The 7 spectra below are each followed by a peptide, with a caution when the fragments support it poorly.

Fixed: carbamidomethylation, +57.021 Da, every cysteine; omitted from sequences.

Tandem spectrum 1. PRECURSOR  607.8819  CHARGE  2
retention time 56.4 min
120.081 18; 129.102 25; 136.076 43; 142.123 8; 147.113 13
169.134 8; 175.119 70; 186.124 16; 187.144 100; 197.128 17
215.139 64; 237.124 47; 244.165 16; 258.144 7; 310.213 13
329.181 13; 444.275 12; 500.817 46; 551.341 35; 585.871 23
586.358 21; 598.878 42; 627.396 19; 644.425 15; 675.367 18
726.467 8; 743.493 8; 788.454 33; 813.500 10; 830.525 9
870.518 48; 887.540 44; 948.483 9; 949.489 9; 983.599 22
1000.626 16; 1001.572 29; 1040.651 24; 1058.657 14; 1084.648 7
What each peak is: {"175.119": "y1", "187.144": "a2", "197.128": "b2-H2O", "215.139": "b2", "258.144": "int(IGS)", "310.213": "b3-H2O", "444.275": "y8++", "500.817": "y9++", "551.341": "y10++", "598.878": "parent-H2O++", "627.396": "y5-NH3", "644.425": "y5", "726.467": "y6-NH3", "743.493": "y6", "813.500": "y7-NH3", "830.525": "y7", "870.518": "y8-NH3", "887.540": "y8", "983.599": "y9-NH3", "1000.626": "y9", "1040.651": "b10", "1084.648": "y10-NH3"}
Possible sequences:
1. LTIGSVTVIRR, 0.99
Measured neutral mass: 1213.749 Da

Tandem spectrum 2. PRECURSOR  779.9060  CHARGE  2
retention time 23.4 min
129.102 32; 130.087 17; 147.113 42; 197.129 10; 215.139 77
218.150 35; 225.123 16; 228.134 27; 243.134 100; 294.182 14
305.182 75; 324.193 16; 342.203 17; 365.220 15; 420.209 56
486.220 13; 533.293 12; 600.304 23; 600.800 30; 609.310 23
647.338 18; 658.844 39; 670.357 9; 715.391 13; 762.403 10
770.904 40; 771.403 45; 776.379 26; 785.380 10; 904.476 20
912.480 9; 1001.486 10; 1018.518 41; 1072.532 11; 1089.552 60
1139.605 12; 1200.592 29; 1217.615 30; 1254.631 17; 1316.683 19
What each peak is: {"129.102": "y1-H2O", "130.087": "y1-NH3", "147.113": "y1", "215.139": "a2", "218.150": "y2", "225.123": "b2-H2O", "228.134": "int(VQ)", "243.134": "b2", "305.182": "y3", "324.193": "b3-H2O", "342.203": "b3", "420.209": "y4", "533.293": "y5", "600.304": "y11-H2O++", "600.800": "y11-NH3++", "609.310": "y11++", "647.338": "y6", "658.844": "y12++", "715.391": "y13++", "770.904": "parent-H2O++", "771.403": "parent-H2O++ isotope", "776.379": "y7", "904.476": "y8", "912.480": "b8", "1001.486": "y9-NH3", "1018.518": "y9", "1072.532": "y10-NH3", "1089.552": "y10", "1139.605": "b10", "1200.592": "y11-NH3", "1217.615": "y11", "1254.631": "b11", "1316.683": "y12"}
Possible sequences:
1. ELVQANKENLN[Deamidated]SAK, 0.99
Measured neutral mass: 1557.797 Da

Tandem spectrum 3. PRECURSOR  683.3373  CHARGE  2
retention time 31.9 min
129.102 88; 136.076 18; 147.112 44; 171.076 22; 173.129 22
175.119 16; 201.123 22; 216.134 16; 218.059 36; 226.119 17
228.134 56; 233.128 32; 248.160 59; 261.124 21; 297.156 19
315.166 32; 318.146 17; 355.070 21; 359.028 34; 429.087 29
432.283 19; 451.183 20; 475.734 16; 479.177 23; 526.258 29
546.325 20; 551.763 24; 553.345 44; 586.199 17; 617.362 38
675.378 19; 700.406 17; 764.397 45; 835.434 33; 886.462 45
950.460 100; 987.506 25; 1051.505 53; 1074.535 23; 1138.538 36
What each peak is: {"129.102": "y1-H2O", "147.112": "y1", "173.129": "int(LS-CO)", "201.123": "int(LS)", "228.134": "b3", "248.160": "y2", "297.156": "b4-H2O", "315.166": "b4", "432.283": "y4", "475.734": "y9++", "526.258": "y10++", "546.325": "y5", "617.362": "y6", "764.397": "y7", "835.434": "y8", "886.462": "y9-CH4SO", "950.460": "y9", "987.506": "y10-CH4SO", "1051.505": "y10", "1074.535": "y11-CH4SO", "1138.538": "y11"}
Possible sequences:
1. GGLSTN[Deamidated]AM[Oxidation]ANAITK, 0.99
Measured neutral mass: 1364.660 Da

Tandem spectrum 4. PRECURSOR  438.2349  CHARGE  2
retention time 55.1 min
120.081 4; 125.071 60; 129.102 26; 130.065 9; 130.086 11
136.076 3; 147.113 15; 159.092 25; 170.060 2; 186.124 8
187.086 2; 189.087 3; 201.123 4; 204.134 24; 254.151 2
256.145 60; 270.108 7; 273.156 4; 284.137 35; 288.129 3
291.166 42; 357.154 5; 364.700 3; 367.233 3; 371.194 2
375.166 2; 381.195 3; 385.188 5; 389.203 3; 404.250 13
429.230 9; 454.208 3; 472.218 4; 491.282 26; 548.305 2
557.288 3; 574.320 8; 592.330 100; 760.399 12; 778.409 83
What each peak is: {"129.102": "y1-H2O", "130.086": "y1-NH3", "147.113": "y1", "159.092": "Imm-W", "186.124": "y2-H2O", "189.087": "int(TS)", "201.123": "int(SL)", "204.134": "y2", "256.145": "a2", "273.156": "y3-H2O", "284.137": "b2", "291.166": "y3", "357.154": "int(WTS-H2O)", "375.166": "int(WTS)", "381.195": "y7-NH3++", "385.188": "b3", "389.203": "int(TSLS)", "404.250": "y4", "429.230": "parent-H2O++", "454.208": "b4-H2O", "472.218": "b4", "491.282": "y5", "574.320": "y6-H2O", "592.330": "y6", "760.399": "y7-H2O", "778.409": "y7"}
Possible sequences:
1. PWTSLSGK, 0.99
Measured neutral mass: 874.455 Da

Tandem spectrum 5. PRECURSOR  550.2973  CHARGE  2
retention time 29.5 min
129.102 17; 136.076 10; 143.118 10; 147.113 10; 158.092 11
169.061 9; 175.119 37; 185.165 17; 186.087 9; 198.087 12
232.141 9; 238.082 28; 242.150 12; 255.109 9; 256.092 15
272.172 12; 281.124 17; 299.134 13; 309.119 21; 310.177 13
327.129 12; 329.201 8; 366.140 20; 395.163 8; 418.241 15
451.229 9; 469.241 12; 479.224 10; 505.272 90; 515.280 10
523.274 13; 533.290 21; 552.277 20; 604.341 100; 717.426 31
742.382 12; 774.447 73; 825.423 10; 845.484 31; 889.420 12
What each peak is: {"158.092": "a2", "169.061": "b2-NH3", "175.119": "y1", "186.087": "b2", "198.087": "int(QS[Dehydrated])", "232.141": "y2", "238.082": "b3-NH3", "242.150": "int(AGL)", "255.109": "b3", "309.119": "b4-NH3", "366.140": "b5-NH3", "418.241": "y4", "479.224": "b6-NH3", "505.272": "y5", "604.341": "y6", "717.426": "y7", "774.447": "y8", "845.484": "y9"}
Possible sequences:
1. GQS[Dehydrated]AGLVSSVGR, 0.60
2. QGS[Dehydrated]AGLVSSVGR, 0.30
Measured neutral mass: 1098.580 Da

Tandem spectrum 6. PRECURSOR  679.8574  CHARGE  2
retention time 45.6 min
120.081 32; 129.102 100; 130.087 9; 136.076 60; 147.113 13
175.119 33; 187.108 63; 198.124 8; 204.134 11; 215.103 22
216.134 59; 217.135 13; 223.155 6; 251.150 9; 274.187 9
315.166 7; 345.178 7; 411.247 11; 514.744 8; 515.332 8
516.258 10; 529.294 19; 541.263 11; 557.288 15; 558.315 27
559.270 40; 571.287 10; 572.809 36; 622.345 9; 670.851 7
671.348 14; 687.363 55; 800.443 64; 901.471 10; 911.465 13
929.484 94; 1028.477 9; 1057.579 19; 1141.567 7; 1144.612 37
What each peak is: {"120.081": "Imm-F", "175.119": "y1", "187.108": "a2", "198.124": "int(SK-H2O)", "215.103": "b2", "216.134": "int(SK)", "274.187": "y2", "345.178": "int(SKE)", "411.247": "y3", "529.294": "y8++", "541.263": "b5-H2O", "558.315": "y4", "559.270": "b5", "572.809": "y9++", "622.345": "y10++", "670.851": "parent-H2O++", "671.348": "parent-NH3++", "687.363": "y5", "800.443": "y6", "929.484": "y7", "1057.579": "y8", "1144.612": "y9"}
Possible sequences:
1. DVSKEIEFHVR, 0.99
Measured neutral mass: 1357.700 Da

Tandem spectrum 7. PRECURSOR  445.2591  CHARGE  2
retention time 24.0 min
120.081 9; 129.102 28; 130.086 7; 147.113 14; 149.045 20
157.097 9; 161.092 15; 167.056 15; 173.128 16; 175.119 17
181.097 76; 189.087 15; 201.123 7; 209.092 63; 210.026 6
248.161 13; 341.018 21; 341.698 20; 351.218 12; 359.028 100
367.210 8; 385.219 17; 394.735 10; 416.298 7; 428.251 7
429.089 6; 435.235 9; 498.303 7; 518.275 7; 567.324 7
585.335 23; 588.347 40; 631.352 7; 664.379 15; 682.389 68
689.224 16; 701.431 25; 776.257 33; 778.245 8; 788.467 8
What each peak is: {"161.092": "a2", "175.119": "y1", "189.087": "b2", "351.218": "y6++", "394.735": "y7++", "416.298": "y3", "588.347": "y5", "701.431": "y6", "788.467": "y7"}
Possible sequences:
1. TSLGDIKR, 0.99
Measured neutral mass: 888.504 Da

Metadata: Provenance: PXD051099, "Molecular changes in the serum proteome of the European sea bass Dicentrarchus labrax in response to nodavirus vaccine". The biological source of the sample is Dicentrarchus labrax. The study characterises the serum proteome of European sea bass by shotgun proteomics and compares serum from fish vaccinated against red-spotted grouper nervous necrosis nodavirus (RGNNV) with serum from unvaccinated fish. Sample conditions: material: blood serum. enzyme=trypsin. Run on Orbitrap Exploris 480.